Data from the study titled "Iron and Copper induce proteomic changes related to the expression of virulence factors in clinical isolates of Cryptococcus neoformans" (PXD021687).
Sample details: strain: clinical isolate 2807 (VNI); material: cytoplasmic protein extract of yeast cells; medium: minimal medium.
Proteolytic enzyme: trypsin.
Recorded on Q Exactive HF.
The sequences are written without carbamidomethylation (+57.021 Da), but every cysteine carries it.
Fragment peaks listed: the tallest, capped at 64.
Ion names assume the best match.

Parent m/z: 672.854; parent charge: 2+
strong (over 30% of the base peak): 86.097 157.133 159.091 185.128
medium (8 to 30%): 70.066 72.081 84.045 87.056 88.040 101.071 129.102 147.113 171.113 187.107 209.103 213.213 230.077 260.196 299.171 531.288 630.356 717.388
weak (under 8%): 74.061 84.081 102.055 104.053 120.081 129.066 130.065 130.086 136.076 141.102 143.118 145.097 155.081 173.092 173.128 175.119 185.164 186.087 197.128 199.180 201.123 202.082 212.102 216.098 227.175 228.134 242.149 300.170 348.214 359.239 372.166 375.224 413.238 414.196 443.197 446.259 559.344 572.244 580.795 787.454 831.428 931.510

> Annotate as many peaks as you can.
147.113 y1; 260.196 y2; 375.224 y3; 446.259 y4; 559.344 y5; 787.454 y7; 931.510 y9; 580.795 y11^2; 185.128 b2; 299.171 b3; 414.196 b4; 129.102 y1-H2O; 130.086 y1-NH3; 157.133 a2; 173.128 SL-CO internal; 201.123 SL internal; 202.082 ND-CO internal; 228.134 LN internal; 230.077 ND internal; 413.238 LDLA internal; 84.081 immonium K-NH3; 86.097 immonium L/I; 87.056 immonium N; 88.040 immonium D

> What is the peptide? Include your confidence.
ALNDGSLDLADLK
Conf.: near certain

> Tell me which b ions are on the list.
b2, b3 and b4.

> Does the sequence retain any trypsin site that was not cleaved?
None were missed.

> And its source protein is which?
Glycine cleavage system P protein (CNAG_01594, J9VU52), residues 712 to 724.